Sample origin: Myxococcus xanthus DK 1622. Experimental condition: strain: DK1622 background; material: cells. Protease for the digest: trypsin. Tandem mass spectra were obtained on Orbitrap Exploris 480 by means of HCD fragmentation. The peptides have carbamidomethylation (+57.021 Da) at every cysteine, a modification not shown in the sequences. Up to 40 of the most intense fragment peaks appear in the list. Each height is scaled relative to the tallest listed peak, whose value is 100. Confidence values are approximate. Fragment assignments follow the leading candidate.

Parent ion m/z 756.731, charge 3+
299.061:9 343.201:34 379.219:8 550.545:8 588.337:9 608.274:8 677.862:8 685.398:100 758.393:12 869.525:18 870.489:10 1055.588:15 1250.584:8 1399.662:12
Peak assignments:
  343.201 y6^2
  588.337 y5
  685.398 y6
  869.525 y8
  1055.588 y10
  1399.662 b14
Candidate: EADGGTLLLDEVGELAPTLQAR
Chance of being right: 60%
Close rivals: another sequence or form, 40%